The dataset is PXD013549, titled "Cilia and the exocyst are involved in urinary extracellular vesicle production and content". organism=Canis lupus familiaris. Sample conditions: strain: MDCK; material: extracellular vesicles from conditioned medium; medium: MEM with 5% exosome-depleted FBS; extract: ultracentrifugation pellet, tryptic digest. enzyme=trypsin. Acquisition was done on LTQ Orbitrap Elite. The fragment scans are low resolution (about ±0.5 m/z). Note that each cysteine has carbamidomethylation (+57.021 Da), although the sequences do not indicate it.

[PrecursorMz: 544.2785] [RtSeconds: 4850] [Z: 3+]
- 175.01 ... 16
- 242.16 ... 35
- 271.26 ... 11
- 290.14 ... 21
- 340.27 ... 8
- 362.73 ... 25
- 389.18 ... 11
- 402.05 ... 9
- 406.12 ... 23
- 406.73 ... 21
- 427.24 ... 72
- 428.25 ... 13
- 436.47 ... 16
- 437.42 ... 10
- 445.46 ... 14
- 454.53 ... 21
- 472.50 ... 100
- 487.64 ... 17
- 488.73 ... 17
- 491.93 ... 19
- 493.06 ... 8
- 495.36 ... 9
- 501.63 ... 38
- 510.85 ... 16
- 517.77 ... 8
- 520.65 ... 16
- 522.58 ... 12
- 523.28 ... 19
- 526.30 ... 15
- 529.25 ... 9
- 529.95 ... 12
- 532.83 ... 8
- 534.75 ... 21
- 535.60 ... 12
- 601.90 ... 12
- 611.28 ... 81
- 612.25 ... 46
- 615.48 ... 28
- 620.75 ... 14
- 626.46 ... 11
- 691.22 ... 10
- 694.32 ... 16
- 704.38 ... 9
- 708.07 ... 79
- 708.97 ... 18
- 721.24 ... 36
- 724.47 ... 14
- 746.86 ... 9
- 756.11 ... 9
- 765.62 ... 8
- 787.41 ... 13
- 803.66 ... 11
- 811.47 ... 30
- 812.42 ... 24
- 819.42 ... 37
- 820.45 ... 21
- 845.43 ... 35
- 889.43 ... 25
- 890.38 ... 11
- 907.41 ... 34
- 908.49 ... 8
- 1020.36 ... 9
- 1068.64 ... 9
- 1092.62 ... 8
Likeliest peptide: TDGKGDFVSLALHDR, confident
Formula: C70H111N21O24
Monoisotopic mass: 1629.8111 Da
Precursor mass error: +1.6 ppm
Bonds covered: 11 of 14
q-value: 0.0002
Fragment annotation:
175.01,y1
290.14,y2
427.24,y3
611.28,y5
724.47,y6
362.73,y6^2
811.47,y7
406.12,y7^2
529.25,y9^2
615.48,y11^2
708.07,y13^2
472.50,y13^3
765.62,y14^2
721.24,b7
907.41,b9
454.53,b9^2
523.28,y4-NH3
889.43,b9-H2O
510.85,b10^2 or y14^3
428.25,y3 M+1
890.38,b9-H2O M+1
908.49,b9 M+1